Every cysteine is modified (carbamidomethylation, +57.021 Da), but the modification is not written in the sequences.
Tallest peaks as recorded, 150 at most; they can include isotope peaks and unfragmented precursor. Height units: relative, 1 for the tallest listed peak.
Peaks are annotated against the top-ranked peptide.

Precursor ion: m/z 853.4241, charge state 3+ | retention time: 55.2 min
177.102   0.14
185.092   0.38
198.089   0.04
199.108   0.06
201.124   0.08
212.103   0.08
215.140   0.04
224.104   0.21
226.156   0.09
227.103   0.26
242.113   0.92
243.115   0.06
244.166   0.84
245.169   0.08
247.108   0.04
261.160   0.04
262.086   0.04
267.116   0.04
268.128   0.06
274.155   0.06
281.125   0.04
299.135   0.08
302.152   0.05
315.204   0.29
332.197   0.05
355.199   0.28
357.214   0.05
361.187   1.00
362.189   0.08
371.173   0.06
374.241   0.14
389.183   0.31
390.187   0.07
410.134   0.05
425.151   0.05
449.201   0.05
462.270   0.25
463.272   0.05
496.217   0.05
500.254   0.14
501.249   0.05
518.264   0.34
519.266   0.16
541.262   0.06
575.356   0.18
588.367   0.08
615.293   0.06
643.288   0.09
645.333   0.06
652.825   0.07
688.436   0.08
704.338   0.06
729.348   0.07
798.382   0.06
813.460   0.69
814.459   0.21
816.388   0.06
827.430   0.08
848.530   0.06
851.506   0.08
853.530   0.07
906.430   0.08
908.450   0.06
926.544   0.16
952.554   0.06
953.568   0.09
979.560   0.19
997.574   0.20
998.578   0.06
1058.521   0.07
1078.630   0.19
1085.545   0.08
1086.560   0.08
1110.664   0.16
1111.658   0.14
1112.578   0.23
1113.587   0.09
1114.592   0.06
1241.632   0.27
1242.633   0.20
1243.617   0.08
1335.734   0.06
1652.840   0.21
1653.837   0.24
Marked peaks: a4+ = 361.187 | b3+ = 242.113 | y2+ = 244.166 | b2+ = 185.092 | int. PEKY = 518.264 | b4+ = 389.183 | y3+ = 315.204 | int. PEK = 355.199 | y10+ = 1241.632 | int. PE = 227.103 | y4+ = 462.270 | y14+ isotope = 1653.837 | y9+ = 1112.578 | y14+ = 1652.840 | b3-H2O+ = 224.104 | y10+ isotope = 1242.633 | y5+ = 575.356 | int. PEKY isotope = 519.266 | y2-H2O+ = 226.156 | y9+ isotope = 1113.587 | int. PNS = 299.135 | int. PN = 212.103 | a4+ isotope = 362.189 | b8+ = 906.430 | y2+ isotope = 245.169 | int. SL = 201.124 | y7+ = 851.506 | y18++ = 1085.545 | y6+ = 688.436 | b4+ isotope = 390.187 | int. PE-CO = 199.108 | int. PNSLE = 541.262 | y9+ 2nd isotope = 1114.592 | b4-H2O+ = 371.173 | b3+ isotope = 243.115 | y15++ = 908.450 | y8+ = 952.554 | int. PGF = 302.152 | int. CTY = 425.151 | y4+ isotope = 463.272 | int. IFA = 332.197 | int. IF = 261.160 | int. PNS-H2O = 281.125 | int. CT = 262.086
Match: SPGFPEKYPNSLECTYIIFAPK
Probability: 0.99
Modified residues: only the fixed ones | Chemical formula: C120H176N26O34S | Monoisotopic mass: 2557.2563 Da | Mass error: -2.3 ppm | Matched intensity: 66% | Cleavages seen: 14 of 21 | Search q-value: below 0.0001 | Protein match: Neuropilin-1 (Nrp1, P97333) | Protein's organism: Mus musculus | Observed mass: 2557.250 Da | Residues whose order the peaks leave open: S1-P2, P5-K7, P9-L12, P21-K22

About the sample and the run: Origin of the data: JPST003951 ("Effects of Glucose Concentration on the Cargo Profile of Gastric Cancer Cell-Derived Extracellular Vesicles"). Sampled organism(s): Mus musculus. The sample: strain: GAN-KP gastric cancer cells; material: extracellular vesicles from conditioned medium. Protein digestion was performed with trypsin. For these measurements the instrument was Q Exactive.